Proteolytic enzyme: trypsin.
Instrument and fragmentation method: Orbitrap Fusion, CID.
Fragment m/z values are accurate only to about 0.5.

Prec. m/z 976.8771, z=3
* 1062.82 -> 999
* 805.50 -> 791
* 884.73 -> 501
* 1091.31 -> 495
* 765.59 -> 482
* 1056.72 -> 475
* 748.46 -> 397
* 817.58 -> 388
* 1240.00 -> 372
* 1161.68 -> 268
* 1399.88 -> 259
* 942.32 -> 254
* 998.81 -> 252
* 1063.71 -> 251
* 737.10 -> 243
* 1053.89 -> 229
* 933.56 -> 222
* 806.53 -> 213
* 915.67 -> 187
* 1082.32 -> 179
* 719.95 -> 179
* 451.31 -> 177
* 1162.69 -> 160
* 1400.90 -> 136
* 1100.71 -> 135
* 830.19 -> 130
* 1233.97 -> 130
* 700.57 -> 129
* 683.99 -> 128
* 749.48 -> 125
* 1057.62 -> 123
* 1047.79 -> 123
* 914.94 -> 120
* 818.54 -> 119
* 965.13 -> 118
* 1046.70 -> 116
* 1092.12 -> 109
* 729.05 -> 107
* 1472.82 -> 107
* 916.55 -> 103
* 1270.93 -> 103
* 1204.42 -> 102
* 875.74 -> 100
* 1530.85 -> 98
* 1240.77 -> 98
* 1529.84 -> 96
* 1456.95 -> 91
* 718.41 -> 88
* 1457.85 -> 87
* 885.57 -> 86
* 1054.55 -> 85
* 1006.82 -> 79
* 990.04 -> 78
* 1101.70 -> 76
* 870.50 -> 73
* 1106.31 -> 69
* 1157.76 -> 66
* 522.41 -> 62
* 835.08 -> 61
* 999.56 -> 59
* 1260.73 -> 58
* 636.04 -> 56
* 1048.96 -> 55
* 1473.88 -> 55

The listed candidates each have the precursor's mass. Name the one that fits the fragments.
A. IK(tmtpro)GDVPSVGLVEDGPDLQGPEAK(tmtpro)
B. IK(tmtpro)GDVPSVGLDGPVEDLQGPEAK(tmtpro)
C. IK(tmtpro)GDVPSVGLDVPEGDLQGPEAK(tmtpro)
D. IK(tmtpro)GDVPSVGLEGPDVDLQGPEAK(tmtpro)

The answer is D, IK(tmtpro)GDVPSVGLEGPDVDLQGPEAK(tmtpro). Match counts for b and y ions: 25 for A, 24 for B, 24 for C and 34 for D.

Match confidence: 0.98
Marked peaks:
| m/z | ion |
|---|---|
| 451.31 | y1 |
| 522.41 | y2 |
| 636.04 | b10++ |
| 700.57 | b11++ |
| 718.41 | b4 |
| 719.95 | b12-H2O++ |
| 729.05 | b12++ |
| 737.10 | y11++ |
| 748.46 | y4 |
| 749.48 | y4 M+1 |
| 765.59 | y12++ |
| 805.50 | y5 |
| 806.53 | y5 M+1 |
| 817.58 | b5 |
| 818.54 | b5 M+1 |
| 830.19 | y13++ |
| 835.08 | b14++ |
| 875.74 | b15-H2O++ |
| 884.73 | b15++ |
| 914.94 | y15++ |
| 933.56 | y6 |
| 942.32 | b16++ |
| 998.81 | b17++ |
| 1046.70 | y7 |
| 1056.72 | y18++ |
| 1062.82 | b18++ |
| 1082.32 | b19-H2O++ |
| 1091.31 | b19++ |
| 1100.71 | b8 |
| 1101.70 | b8 M+1 |
| 1106.31 | y19++ |
| 1157.76 | b9 |
| 1161.68 | y8 |
| 1162.69 | y8 M+1 |
| 1204.42 | b21++ |
| 1240.00 | b22++ |
| 1260.73 | y9 |
| 1270.93 | b10 |
| 1399.88 | b11 |
| 1400.90 | b11 M+1 |
| 1456.95 | b12 |
| 1457.85 | b12 M+1 |
| 1472.82 | y11 |
| 1473.88 | y11 M+1 |
| 1529.84 | y12 |
| 1530.85 | y12 M+1 |